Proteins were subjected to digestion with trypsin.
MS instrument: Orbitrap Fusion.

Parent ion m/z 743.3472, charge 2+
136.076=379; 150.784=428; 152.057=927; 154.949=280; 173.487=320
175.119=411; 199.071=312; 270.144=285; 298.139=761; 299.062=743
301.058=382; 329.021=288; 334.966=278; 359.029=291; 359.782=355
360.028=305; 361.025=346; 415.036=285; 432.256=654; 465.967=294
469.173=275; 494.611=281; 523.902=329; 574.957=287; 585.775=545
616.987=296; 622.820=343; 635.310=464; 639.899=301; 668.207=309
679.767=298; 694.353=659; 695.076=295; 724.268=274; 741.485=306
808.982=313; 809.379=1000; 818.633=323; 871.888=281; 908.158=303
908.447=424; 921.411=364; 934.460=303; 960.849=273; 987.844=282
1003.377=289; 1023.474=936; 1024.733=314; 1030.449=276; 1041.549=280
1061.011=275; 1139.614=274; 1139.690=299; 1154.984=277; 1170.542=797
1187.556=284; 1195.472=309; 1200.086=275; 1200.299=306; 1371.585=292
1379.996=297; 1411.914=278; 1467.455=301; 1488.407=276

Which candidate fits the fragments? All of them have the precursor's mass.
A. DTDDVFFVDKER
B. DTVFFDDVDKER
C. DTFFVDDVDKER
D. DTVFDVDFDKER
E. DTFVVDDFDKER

D fits best.

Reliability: 99%
Labelled peaks:
175.119	y1
199.071	b2-H2O
298.139	b3-H2O
432.256	y3
585.775	y9++
635.310	y10++
694.353	y5
809.379	y6
908.447	y7
1023.474	y8
1170.542	y9